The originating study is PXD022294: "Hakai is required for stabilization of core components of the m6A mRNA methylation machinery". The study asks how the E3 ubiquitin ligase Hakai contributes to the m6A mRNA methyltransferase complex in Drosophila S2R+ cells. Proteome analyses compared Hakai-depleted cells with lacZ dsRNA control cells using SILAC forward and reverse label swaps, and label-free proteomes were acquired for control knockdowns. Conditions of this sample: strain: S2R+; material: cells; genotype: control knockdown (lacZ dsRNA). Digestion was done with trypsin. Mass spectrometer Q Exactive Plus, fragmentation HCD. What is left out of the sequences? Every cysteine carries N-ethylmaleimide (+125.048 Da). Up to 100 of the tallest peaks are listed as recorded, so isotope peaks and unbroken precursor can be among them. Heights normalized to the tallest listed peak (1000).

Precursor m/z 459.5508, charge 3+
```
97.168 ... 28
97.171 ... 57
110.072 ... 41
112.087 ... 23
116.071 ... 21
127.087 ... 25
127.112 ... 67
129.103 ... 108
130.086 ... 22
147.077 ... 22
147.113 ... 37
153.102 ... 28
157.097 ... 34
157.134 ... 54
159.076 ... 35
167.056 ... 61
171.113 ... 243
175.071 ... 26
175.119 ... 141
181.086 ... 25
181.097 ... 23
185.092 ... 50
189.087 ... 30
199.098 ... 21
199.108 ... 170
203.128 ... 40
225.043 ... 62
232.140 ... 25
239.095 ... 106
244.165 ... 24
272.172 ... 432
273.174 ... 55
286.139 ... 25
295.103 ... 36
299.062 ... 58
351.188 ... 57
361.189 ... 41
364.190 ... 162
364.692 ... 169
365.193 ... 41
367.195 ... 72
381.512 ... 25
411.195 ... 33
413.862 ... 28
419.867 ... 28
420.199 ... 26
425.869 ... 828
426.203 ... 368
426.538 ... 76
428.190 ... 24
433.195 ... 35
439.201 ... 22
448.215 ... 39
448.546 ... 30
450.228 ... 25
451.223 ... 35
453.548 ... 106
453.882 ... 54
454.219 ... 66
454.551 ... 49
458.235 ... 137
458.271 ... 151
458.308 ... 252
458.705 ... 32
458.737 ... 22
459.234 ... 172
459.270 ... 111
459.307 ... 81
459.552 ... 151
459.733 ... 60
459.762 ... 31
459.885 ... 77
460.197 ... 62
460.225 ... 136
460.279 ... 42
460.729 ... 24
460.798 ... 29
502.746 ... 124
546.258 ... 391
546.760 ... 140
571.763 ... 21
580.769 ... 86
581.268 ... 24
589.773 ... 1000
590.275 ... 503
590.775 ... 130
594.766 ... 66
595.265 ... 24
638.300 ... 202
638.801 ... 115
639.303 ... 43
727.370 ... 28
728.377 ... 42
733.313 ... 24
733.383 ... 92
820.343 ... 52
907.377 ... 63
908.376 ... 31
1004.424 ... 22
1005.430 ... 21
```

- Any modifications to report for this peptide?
  No, nothing to report.

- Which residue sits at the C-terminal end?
  R (arginine).

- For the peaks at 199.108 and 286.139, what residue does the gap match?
  The gap is 87.031, which matches serine (S), residue mass 87.032.

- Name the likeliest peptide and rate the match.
  TPSSSSESGREPR
P(correct): 99%
Alternative assignments: n/a

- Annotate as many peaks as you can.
  - 589.773: y11^2+
- 425.869: y12^3+
- 590.275: y11^2+ M+1
- 272.172: y2
- 546.258: y10^2+
- 426.203: y12^3+ M+1
- 171.113: a2
- 638.300: y12^2+
- 199.108: b2
- 459.552: p^3+
- 175.119: y1
- 546.760: y10^2+ M+1
- 590.775: y11^2+ M+2
- 502.746: y9^2+
- 638.801: y12^2+ M+1
- 453.548: p-H2O^3+
- 580.769: y11-H2O^2+
- 459.885: p^3+ M+1
- 426.538: y12^3+ M+2
- 454.219: p-H2O^3+ M+2
- 351.188: y6^2+
- 273.174: y2 M+1
- 453.882: p-H2O^3+ M+1
- 185.092: PS internal
- 454.551: p-H2O^3+ M+3
- 639.303: y12^2+ M+2
- 157.097: PS-CO internal
- 175.071: SS internal
- 286.139: b3
- 581.268: y11-H2O^2+ M+1
- 181.097: b2-H2O
- 112.087: immonium R-NH3
- 147.077: SS-CO internal